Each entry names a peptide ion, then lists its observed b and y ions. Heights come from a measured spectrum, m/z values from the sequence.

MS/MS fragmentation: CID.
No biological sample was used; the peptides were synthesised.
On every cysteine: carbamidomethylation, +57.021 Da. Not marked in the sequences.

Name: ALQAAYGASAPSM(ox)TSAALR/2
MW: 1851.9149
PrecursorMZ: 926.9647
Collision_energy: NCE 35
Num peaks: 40
288.203 1 y2
313.187 1 b3
359.240 3 y3
384.224 1 b4
430.277 1 y4
455.261 2 b5
475.242 1 y9²⁺
510.761 1 y10²⁺
517.309 1 y5
618.306 12 y13²⁺
618.325 12 b6
618.357 12 y6
675.346 4 b7
699.838 1 y14²⁺
735.356 1 y15²⁺
746.383 18 b8
765.392 2 y7
770.875 1 y16²⁺
833.415 16 b9
834.904 4 y17²⁺
852.424 1 y8
891.446 1 y18²⁺
904.452 19 b10
949.477 100 y9
1001.505 1 b11
1020.514 28 y10
1088.537 1 b12
1107.546 28 y11
1178.583 8 y12
1235.573 24 b13
1235.605 24 y13
1336.620 1 b14
1398.668 10 y14
1423.652 1 b15
1469.705 2 y15
1494.689 3 b16
1540.742 1 y16
1565.726 3 b17
1668.801 1 y17
1678.811 3 b18

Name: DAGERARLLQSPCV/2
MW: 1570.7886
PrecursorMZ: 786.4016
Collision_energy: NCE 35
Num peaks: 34
244.093 1 b3
278.117 1 y2
373.135 1 b4
375.170 5 y3
378.691 1 b7²⁺
435.233 1 b8²⁺
462.202 2 y4
491.775 1 b9²⁺
522.287 1 y9²⁺
529.237 1 b5
555.804 2 b10²⁺
590.260 2 y5
599.320 3 b11²⁺
600.274 10 b6
600.338 10 y10²⁺
647.847 1 b12²⁺
664.859 1 y11²⁺
693.370 1 y12²⁺
703.344 1 y6
727.862 5 b13²⁺
728.888 100 y13²⁺
756.375 2 b7
816.428 1 y7
869.459 1 b8
972.530 1 y8
982.543 1 b9
1043.567 3 y9
1110.601 1 b10
1197.633 1 b11
1199.668 1 y10
1294.686 1 b12
1328.710 1 y11
1385.732 1 y12
1454.717 1 b13

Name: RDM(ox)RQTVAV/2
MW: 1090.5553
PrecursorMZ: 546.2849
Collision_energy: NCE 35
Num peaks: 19
189.123 8 y2
272.135 100 b2
288.140 3 b4²⁺
288.192 3 y3
337.203 1 y6²⁺
352.169 7 b5²⁺
402.693 9 b6²⁺
410.721 1 y7²⁺
419.171 2 b3
452.227 22 b7²⁺
487.745 70 b8²⁺
517.298 7 y5
575.272 7 b4
673.399 3 y6
703.330 1 b5
804.378 1 b6
820.435 83 y7
903.447 1 b7
935.461 4 y8

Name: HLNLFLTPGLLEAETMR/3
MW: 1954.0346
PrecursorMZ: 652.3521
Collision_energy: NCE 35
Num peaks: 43
251.150 1 b2
304.147 1 y5²⁺
306.159 20 y2
313.176 17 b5²⁺
365.193 3 b3
368.668 3 y6²⁺
369.719 9 b6²⁺
407.207 38 y3
420.242 23 b7²⁺
425.210 13 y7²⁺
478.277 8 b4
481.752 3 y8²⁺
497.279 9 b9²⁺
510.263 11 y9²⁺
536.250 55 y4
553.821 32 b10²⁺
558.790 100 y10²⁺
607.287 50 y5
609.313 24 y11²⁺
610.364 95 b11²⁺
625.346 27 b5
665.855 18 y12²⁺
674.885 43 b12²⁺
710.403 31 b13²⁺
736.329 68 y6
738.430 52 b6
739.390 20 y13²⁺
795.932 7 y14²⁺
825.448 50 b15²⁺
839.477 77 b7
849.413 34 y7
852.953 6 y15²⁺
890.969 12 b16²⁺
909.495 2 y16²⁺
936.530 1 b8
962.498 3 y8
993.552 9 b9
1019.519 8 y9
1106.636 13 b10
1116.572 19 y10
1217.620 4 y11
1219.720 3 b11
1348.762 1 b12

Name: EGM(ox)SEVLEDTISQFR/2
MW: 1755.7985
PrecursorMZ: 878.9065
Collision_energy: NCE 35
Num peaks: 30
322.187 20 y2
334.107 3 b3
421.139 1 b4
450.246 18 y3
498.243 1 y8²⁺
537.278 100 y4
550.181 7 b5
554.785 1 y9²⁺
604.320 2 y10²⁺
649.250 13 b6
650.362 21 y5
712.357 1 y12²⁺
751.410 23 y6
762.334 17 b7
785.875 4 y13²⁺
814.385 5 y14²⁺
866.437 55 y7
891.376 6 b8
995.479 72 y8
1006.403 8 b9
1107.451 7 b10
1108.563 92 y9
1207.632 42 y10
1220.535 16 b11
1307.567 8 b12
1336.674 4 y11
1423.706 8 y12
1435.626 7 b13
1582.694 10 b14
1627.763 1 y14

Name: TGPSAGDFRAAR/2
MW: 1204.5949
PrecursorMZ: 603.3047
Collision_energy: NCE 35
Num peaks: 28
175.119 6 y1
246.156 3 y2
256.129 3 b3
317.193 12 y3
343.161 3 b4
368.198 3 y6²⁺
414.198 8 b5
432.228 6 y8²⁺
445.212 2 b9²⁺
471.220 2 b6
473.294 3 y4
475.744 3 y9²⁺
480.730 2 b10²⁺
516.249 8 b11²⁺
524.270 37 y10²⁺
552.781 16 y11²⁺
586.247 59 b7
620.363 100 y5
733.315 4 b8
735.390 3 y6
792.411 9 y7
863.448 4 y8
889.416 7 b9
950.480 3 y9
960.453 3 b10
1031.490 26 b11
1047.533 1 y10
1104.554 1 y11

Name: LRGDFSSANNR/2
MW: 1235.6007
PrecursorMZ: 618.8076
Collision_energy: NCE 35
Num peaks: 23
175.119 2 y1
270.192 11 b2
281.141 1 y5²⁺
289.162 2 y2
327.214 2 b3
398.191 1 y7²⁺
403.205 8 y3
442.241 94 b4
474.242 7 y4
474.730 3 b9²⁺
484.215 2 y9²⁺
561.274 15 y5
562.266 12 y10²⁺
589.309 11 b5
648.306 14 y6
676.341 4 b6
763.373 5 b7
795.374 100 y7
834.410 11 b8
910.401 3 y8
948.453 8 b9
967.423 38 y9
1062.496 11 b10